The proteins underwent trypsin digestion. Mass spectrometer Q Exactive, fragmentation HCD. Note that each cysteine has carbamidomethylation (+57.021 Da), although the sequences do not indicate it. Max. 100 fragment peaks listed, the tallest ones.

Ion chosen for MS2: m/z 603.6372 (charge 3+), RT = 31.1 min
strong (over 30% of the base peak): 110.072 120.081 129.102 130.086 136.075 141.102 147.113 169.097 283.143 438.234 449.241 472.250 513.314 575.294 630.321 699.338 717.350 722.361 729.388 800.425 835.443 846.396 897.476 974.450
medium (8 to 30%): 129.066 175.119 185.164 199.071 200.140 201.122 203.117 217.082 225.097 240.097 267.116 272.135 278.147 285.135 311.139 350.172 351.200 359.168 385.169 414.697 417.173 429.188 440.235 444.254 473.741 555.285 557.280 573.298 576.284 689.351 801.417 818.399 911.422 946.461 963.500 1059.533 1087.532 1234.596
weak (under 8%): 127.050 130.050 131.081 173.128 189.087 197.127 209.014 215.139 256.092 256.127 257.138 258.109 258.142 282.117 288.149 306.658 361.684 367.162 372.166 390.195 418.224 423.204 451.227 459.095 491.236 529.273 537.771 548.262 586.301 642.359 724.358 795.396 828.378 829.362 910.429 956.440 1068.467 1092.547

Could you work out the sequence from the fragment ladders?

Charge 3+ and m/z 603.6372 put the neutral mass of the precursor at 1807.890 Da.

y series read C-terminus first; origin at water plus a proton (19.018):
y1 147.113: +128.095 = K
y3 351.200: +204.087 = maybe F + G; order not shown
y4 438.234: +87.034 = S
y5 575.294: +137.060 = H
y6 722.361: +147.067 = F
y7 835.443: +113.082 = L/I
y8 963.500: +128.057 = Q
y9 1092.547: +129.047 = E
From: last y ion; to: whole peptide (MH+); difference: 716.35 = a gap that this step does not resolve

b ladder from the N-terminus, baseline proton = 1.007:
b2 272.135: +271.128 = maybe D + R; order not shown
b3 359.168: +87.033 = S
b4 472.250: +113.082 = L/I
b5 573.298: +101.048 = T
b6 630.321: +57.023 = G
b7 717.350: +87.029 = S
b8 846.396: +129.046 = E
b9 974.450: +128.054 = Q
b10 1087.532: +113.082 = L/I
b11 1234.596: +147.064 = F

Combined: <gap 271.128>SLTGSEQLFHS<gap 204.087>K. These steps give only the mass of each gap. Any L could be I.

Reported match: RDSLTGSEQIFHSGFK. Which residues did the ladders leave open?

- RD: calculated 271.128, observed 271.128
- GF: calculated 204.090, observed 204.087
Calculated mass 1807.885 Da; observed 1807.890 Da.

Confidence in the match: 0.99
Interpreted peaks: imm H (110.07); imm F (120.08); y1-H2O+ (129.10); y1-NH3+ (130.09); y1+ (147.11); internal-SL-CO (173.13); internal-SE-CO (189.09); internal-LT-H2O (197.13); internal-SE-H2O (199.07); internal-SL (201.12); internal-LT (215.14); internal-SE (217.08); internal-HS (225.10); internal-EQ-H2O (240.10); internal-FH-CO (257.14); internal-EQ (258.11); b2+ (272.14); b5-H2O++ (278.15); internal-HSG (282.12); internal-FH (285.14); y5++ (288.15); b6-H2O++ (306.66); b7-H2O++ (350.17); y3+ (351.20); b3+ (359.17); y6++ (361.68); internal-FHS (372.17); b8-H2O++ (414.70); y7++ (418.22); internal-FHSG (429.19); y4+ (438.23); a4+ (444.25); b4+ (472.25); y8-NH3++ (473.74); y9-H2O++ (537.77); b5-H2O+ (555.29); y5-H2O+ (557.28); b5+ (573.30); y5+ (575.29); b6+ (630.32); b7-H2O+ (699.34); b7+ (717.35); y6+ (722.36); a8+ (818.40); b8-H2O+ (828.38); b8-NH3+ (829.36); y7+ (835.44); b8+ (846.40); a9+ (946.46); b9-H2O+ (956.44); y8+ (963.50); b9+ (974.45); b10+ (1087.53); y9+ (1092.55); b11+ (1234.60)